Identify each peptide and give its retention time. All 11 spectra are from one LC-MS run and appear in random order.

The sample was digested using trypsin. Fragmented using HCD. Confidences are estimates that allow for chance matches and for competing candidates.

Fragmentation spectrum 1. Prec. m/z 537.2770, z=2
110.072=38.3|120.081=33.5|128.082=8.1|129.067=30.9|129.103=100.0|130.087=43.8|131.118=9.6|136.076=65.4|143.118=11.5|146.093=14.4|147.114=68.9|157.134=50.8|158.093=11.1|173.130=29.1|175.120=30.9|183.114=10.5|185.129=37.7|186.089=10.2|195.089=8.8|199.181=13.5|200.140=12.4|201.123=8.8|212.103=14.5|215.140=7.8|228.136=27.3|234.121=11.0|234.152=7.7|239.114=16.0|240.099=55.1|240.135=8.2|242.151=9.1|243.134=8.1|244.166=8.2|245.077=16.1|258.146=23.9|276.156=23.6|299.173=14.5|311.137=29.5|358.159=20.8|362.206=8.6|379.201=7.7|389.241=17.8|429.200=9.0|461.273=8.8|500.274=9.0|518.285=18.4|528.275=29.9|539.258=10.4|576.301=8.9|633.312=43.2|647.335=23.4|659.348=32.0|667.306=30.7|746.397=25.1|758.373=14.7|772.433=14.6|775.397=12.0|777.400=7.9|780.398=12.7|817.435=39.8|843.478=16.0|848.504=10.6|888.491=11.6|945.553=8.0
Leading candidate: QQALDELEK
Confidence: almost certain
Peak labels:
129.103	y1-H2O+
147.114	y1+
240.099	b2-NH3+
130.087	y1-NH3+
633.312	y5+
817.435	y7+
667.306	b6-H2O+
528.275	precursor-H2O++
311.137	b3-NH3+
746.397	y6+
258.146	y2-H2O+
276.156	y2+
358.159	int(LDE)
518.285	y4+
389.241	y3+
239.114	b2-H2O+
780.398	b7-H2O+
429.200	int(ALDE)
500.274	y4-H2O+
Retention time: 25.0 min

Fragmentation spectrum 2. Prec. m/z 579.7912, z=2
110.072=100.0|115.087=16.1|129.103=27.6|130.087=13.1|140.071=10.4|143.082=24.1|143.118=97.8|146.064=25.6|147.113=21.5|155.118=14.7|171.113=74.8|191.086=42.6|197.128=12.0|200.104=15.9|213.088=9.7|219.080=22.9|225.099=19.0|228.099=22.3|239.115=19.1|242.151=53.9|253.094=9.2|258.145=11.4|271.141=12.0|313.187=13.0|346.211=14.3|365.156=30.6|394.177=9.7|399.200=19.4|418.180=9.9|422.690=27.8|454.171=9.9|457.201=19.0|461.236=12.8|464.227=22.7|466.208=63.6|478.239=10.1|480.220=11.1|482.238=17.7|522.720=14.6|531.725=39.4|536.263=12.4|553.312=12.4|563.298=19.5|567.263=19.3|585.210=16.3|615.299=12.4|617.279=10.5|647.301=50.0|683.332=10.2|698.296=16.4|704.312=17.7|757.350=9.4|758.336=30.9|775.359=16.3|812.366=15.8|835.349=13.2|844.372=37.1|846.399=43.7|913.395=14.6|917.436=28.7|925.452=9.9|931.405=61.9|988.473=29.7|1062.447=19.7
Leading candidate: GIAAAQGEDAQK
Confidence: almost certain
Peak labels:
143.118	a2+
171.113	b2+
242.151	b3+
647.301	y6+
846.399	y8+
758.336	y7-NH3+
988.473	y10+
917.436	y9+
129.103	y1-H2O+
147.113	y1+
775.359	y7+
346.211	y3+
130.087	y1-NH3+
313.187	b4+
461.236	y4+
271.141	int(AAQ)
258.145	y2-NH3+
757.350	y7-H2O+
Retention time: 12.1 min

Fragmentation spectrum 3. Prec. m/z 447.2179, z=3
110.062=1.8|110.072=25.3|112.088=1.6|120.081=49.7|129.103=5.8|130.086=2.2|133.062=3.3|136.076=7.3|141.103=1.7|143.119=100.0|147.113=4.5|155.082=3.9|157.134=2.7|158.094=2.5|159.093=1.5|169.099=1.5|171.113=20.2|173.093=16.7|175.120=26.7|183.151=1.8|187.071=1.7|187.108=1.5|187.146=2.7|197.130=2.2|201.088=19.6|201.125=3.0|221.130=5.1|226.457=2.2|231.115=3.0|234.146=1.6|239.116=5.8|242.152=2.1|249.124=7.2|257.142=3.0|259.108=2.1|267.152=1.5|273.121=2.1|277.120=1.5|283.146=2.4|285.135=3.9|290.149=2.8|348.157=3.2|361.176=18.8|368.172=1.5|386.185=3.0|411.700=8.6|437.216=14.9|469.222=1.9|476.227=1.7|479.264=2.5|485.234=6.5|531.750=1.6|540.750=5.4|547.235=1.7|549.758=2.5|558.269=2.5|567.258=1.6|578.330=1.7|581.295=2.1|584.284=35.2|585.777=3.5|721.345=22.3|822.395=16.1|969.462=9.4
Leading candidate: GLAEFTHFFDR
Confidence: almost certain
Peak labels:
143.119	a2+
120.081	imm(F)
584.284	y4+
175.120	y1+
110.072	imm(H)
721.345	y5+
171.113	b2+
201.088	int(AE)
361.176	y5++
173.093	int(AE-CO)
822.395	y6+
437.216	y3+
969.462	y7+
411.700	y6++
249.124	int(FT)
485.234	y7++
239.116	int(TH)
540.750	y8-H2O++
221.130	int(FT-CO)
285.135	int(HF)
348.157	int(AEF)
257.142	int(HF-CO)
386.185	int(FTH)
231.115	int(FT-H2O)
290.149	y2+
549.758	y8++
158.094	y1-NH3+
242.152	b3+
273.121	y2-NH3+
259.108	int(EF-H2O)
476.227	y7-H2O++
547.235	int(HFFD)
112.088	imm(R-NH3)
567.258	y4-NH3+
368.172	int(FTH-H2O)
277.120	int(EF)
Retention time: 55.5 min

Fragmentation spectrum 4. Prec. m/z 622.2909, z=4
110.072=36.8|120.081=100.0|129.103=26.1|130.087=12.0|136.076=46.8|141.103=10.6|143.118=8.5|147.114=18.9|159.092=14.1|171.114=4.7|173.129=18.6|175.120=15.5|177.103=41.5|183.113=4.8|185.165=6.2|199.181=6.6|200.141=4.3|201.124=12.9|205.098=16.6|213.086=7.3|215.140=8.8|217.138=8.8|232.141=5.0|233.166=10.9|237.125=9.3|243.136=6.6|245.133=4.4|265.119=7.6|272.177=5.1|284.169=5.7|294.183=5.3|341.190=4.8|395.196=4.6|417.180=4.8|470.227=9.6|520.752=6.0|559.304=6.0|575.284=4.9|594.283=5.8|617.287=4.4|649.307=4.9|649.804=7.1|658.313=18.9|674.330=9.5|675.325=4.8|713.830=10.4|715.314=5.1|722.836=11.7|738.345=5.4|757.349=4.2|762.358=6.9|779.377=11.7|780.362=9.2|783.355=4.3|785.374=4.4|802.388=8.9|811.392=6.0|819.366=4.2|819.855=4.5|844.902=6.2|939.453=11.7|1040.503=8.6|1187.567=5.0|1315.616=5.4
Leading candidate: GFETVTYMLEGAFTHQDFAGHK
Confidence: almost certain
Peak labels:
120.081	imm(F)
136.076	imm(Y)
177.103	a2+
110.072	imm(H)
129.103	y1-H2O+
147.114	y1+
658.313	y12++
173.129	int(TV-CO)
205.098	b2+
201.124	int(TV)
130.087	y1-NH3+
779.377	y14++
939.453	y8+
722.836	y13++
713.830	y13-H2O++
470.227	y8++
674.330	y6+
237.125	int(TY-CO)
780.362	b7-H2O+
802.388	y7+
217.138	int(ML-CO)
215.140	int(LE-CO)
1040.503	y9+
265.119	int(TY)
649.804	y12-NH3++
243.136	int(LE)
844.902	y15++
520.752	y9++
559.304	y5+
594.283	y10++
284.169	y2+
1315.616	y12+
1187.567	y10+
649.307	y12-H2O++
417.180	b4-H2O+
341.190	y3+
183.113	int(TV-H2O)
617.287	b6-H2O+
245.133	int(ML)
Retention time: 65.1 min

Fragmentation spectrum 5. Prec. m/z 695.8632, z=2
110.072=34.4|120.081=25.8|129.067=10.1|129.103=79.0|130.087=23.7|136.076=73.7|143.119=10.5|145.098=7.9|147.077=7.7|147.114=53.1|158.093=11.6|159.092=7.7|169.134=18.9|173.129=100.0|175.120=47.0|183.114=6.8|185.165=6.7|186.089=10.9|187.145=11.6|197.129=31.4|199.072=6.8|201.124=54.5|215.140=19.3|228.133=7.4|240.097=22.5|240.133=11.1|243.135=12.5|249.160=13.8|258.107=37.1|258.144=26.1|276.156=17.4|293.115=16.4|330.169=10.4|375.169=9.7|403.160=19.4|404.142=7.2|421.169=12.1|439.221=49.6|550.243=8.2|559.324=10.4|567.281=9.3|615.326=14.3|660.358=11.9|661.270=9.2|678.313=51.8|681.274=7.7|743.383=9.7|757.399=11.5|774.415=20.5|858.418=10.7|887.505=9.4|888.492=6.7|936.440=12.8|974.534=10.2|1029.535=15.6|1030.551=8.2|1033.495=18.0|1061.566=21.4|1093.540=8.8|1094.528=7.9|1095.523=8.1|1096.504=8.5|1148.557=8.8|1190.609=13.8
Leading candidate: SLESSLNTGNLQK
Confidence: almost certain
Peak labels:
173.129	a2+
129.103	y1-H2O+
201.124	b2+
147.114	y1+
258.144	y2-NH3+
130.087	y1-NH3+
1061.566	y10+
774.415	y7+
1190.609	y11+
559.324	y5+
330.169	b3+
974.534	y9+
887.505	y8+
183.114	b2-H2O+
Retention time: 30.4 min

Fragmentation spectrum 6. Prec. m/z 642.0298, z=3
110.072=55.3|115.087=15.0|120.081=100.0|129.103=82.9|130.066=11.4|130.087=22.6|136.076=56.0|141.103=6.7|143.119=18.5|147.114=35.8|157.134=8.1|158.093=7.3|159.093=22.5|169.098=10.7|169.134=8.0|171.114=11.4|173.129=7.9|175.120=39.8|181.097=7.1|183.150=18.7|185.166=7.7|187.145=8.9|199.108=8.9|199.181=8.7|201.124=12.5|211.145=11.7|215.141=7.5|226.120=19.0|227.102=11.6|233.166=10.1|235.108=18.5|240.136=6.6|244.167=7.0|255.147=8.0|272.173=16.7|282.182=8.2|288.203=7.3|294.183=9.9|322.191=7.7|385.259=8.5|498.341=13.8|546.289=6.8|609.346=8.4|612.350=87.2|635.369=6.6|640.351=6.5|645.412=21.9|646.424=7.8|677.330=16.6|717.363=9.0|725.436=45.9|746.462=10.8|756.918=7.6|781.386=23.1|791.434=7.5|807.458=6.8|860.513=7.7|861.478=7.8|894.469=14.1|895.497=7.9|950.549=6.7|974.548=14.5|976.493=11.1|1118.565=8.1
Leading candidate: RLNLDIPQNNTFLLPR
Confidence: almost certain
Peak labels:
120.081	imm(F)
612.350	b5+
725.436	b6+
175.120	y1+
645.412	y5+
272.173	y2+
974.548	y8+
498.341	y4+
746.462	y6+
385.259	y3+
255.147	y2-NH3+
860.513	y7+
158.093	y1-NH3+
950.549	b8+
640.351	b11++
Retention time: 56.2 min

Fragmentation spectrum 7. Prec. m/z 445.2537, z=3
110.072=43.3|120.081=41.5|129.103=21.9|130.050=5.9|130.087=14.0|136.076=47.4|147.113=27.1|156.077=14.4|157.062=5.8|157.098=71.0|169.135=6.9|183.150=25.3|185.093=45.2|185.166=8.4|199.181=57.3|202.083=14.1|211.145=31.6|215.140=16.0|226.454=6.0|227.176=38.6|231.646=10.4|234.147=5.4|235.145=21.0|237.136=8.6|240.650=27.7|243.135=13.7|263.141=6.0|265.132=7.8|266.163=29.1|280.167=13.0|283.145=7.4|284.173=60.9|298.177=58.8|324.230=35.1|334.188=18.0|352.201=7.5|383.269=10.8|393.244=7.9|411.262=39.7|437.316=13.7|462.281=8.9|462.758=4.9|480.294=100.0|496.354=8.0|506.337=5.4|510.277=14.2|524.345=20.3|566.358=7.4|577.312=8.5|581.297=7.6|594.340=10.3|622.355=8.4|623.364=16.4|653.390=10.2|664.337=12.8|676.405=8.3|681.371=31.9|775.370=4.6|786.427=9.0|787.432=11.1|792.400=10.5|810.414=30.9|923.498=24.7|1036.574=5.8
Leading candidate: SPLLLESNPVHK
Confidence: almost certain
Peak labels:
480.294	y4+
157.098	a2+
284.173	y2+
298.177	b3+
199.181	int(LL-CO)
185.093	b2+
110.072	imm(H)
411.262	b4+
227.176	int(LL)
324.230	int(PLL)
681.371	y6+
211.145	int(PL)
810.414	y7+
266.163	y2-H2O+
240.650	y4++
147.113	y1+
183.150	int(PL-CO)
923.498	y8+
129.103	y1-H2O+
524.345	b5+
334.188	int(PVH)
215.140	int(LE-CO)
510.277	y9-NH3++
202.083	int(SN)
130.087	y1-NH3+
243.135	int(LE)
437.316	int(PLLL)
280.167	b3-H2O+
383.269	a4+
792.400	y7-H2O+
594.340	y5+
653.390	b6+
462.281	y4-H2O+
237.136	int(VH)
577.312	y5-NH3+
496.354	a5+
566.358	int(PLLLE)
1036.574	y9+
506.337	b5-H2O+
Retention time: 29.9 min

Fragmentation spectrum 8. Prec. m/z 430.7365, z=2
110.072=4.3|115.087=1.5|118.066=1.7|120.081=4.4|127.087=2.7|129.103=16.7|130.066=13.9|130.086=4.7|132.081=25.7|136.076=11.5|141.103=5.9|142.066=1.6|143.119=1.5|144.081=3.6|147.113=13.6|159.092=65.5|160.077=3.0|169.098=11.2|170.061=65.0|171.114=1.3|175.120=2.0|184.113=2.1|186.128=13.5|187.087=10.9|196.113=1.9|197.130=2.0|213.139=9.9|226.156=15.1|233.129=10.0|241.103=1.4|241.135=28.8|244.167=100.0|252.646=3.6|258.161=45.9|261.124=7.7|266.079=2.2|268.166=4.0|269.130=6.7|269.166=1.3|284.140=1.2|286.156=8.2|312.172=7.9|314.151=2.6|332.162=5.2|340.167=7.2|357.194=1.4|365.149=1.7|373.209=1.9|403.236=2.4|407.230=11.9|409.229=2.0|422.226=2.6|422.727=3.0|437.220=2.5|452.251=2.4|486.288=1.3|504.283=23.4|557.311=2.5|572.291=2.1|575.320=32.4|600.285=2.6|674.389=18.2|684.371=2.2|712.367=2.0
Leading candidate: WVAPYPK
Confidence: almost certain
Peak labels:
244.167	y2+
159.092	imm(W)
258.161	a2+
575.320	y5+
504.283	y4+
674.389	y6+
129.103	y1-H2O+
226.156	y2-H2O+
147.113	y1+
407.230	y3+
136.076	imm(Y)
169.098	int(AP)
233.129	int(PY-CO)
286.156	b2+
261.124	int(PY)
141.103	int(AP-CO)
332.162	int(APY)
130.086	y1-NH3+
268.166	int(VAP)
252.646	y4++
422.226	precursor-NH3++
143.119	int(VA-CO)
357.194	b3+
171.114	int(VA)
Retention time: 29.3 min

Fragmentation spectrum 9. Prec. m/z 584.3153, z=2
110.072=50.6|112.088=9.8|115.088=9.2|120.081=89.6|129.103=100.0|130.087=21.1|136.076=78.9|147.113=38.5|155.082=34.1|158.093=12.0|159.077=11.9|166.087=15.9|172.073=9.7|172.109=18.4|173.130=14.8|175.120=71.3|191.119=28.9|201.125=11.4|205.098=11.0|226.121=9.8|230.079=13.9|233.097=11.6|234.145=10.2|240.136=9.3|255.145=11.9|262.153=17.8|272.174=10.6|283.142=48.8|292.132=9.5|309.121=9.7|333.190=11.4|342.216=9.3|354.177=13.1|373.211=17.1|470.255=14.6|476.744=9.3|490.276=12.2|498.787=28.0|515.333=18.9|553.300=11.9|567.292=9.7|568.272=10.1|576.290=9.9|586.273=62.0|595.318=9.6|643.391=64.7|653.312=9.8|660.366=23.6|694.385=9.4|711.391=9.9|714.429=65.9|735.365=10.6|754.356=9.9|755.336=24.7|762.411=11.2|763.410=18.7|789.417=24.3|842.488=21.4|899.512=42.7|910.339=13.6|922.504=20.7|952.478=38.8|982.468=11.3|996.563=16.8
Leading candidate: GNPGQAGAGAVIR
Confidence: almost certain
Peak labels:
175.120	y1+
714.429	y8+
643.391	y7+
283.142	int(PGQ)
899.512	y10+
498.787	y11++
842.488	y9+
515.333	y5+
996.563	y11+
354.177	int(PGQA)
490.276	y11-NH3++
158.093	y1-NH3+
112.088	imm(R-NH3)
172.073	b2+
309.121	b4-NH3+
Retention time: 18.5 min

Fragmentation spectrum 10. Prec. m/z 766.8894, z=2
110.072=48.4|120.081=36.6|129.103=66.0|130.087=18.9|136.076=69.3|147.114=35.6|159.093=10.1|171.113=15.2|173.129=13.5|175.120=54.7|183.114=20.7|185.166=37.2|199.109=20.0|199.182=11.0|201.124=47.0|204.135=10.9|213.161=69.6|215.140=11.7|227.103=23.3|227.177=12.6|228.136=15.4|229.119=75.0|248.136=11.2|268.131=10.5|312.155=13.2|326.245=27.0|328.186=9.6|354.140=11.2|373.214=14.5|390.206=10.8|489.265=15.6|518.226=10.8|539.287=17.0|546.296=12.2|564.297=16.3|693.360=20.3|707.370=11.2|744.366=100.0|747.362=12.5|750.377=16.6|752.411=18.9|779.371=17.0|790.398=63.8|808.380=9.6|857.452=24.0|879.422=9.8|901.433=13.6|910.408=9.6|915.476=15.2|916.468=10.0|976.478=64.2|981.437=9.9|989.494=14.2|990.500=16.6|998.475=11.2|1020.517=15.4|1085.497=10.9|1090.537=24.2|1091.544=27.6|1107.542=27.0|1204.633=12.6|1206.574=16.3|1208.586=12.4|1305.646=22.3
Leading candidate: INPTSYLPSNPSSR
Confidence: almost certain
Peak labels:
744.366	y7+
136.076	imm(Y)
175.120	y1+
1107.542	y10+
857.452	y8+
1305.646	y12+
228.136	b2+
1020.517	y9+
1208.586	y11+
Retention time: 39.6 min

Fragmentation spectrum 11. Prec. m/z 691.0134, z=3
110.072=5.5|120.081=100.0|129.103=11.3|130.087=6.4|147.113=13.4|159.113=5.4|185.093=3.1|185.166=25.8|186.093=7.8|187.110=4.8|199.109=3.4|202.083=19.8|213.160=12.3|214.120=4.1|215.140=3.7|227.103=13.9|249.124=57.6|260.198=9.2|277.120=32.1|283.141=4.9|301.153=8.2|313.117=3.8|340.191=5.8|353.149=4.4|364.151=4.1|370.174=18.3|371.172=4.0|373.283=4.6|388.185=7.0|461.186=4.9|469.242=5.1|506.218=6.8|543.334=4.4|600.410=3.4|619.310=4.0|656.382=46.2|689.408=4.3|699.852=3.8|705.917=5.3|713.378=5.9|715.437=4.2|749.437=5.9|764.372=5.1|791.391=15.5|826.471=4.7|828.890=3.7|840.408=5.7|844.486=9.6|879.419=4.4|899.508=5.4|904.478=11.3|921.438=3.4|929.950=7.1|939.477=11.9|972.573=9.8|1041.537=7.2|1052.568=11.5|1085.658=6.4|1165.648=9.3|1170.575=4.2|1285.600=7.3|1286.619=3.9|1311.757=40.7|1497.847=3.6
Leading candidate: VLTTEEIDEHLTAISERD
Confidence: almost certain
Peak labels:
185.166	a2+
791.391	y7+
213.160	b2+
904.478	y8+
301.153	y5-H2O++
1285.600	y11+
1041.537	y9+
929.950	y16++
506.218	y4+
110.072	imm(H)
764.372	y13++
879.419	y15++
1170.575	y10+
619.310	y5+
699.852	y12++
828.890	y14++
921.438	y16-NH3++
Retention time: 49.4 min